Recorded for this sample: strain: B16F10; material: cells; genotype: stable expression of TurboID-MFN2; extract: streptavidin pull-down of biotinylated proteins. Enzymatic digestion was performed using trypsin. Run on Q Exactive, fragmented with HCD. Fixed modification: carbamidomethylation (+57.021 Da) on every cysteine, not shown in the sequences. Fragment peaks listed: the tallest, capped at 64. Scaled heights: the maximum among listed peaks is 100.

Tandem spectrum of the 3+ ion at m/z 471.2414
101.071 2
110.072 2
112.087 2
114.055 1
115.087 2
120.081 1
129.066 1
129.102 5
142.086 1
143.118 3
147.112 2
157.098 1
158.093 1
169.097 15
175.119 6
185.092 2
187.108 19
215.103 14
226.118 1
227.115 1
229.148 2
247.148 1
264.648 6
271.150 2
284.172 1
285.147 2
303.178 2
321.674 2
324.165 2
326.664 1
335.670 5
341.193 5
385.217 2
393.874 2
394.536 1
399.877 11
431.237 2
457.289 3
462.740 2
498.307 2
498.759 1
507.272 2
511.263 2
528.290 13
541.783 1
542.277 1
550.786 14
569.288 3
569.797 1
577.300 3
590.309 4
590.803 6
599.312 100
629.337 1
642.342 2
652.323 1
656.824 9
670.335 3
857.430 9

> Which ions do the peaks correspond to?
imm(Q) at 101.071 | imm(R-17) at 112.087 | PS-28 internal at 157.098 | y1-17 at 158.093 | y1 at 175.119 | PS internal at 185.092 | a2 at 187.108 | b2 at 215.103 | PQ internal at 226.118 | y4^2 at 264.648 | y2 at 303.178 | PSR internal at 341.193 | y10^3 at 399.877 | y3 at 431.237 | y8-17^2 at 498.759 | y8^2 at 507.272 | y4-17 at 511.263 | y4 at 528.290 | y9-18^2 at 541.783 | y9-17^2 at 542.277 | y9^2 at 550.786 | PSRPM internal at 569.288 | y10-18^2 at 590.309 | y10-17^2 at 590.803 | y10^2 at 599.312 | y5 at 629.337 | y11^2 at 656.824 | PSRPMT internal at 670.335 | y7 at 857.430

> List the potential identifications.
VDPSRPMTPQQR 99%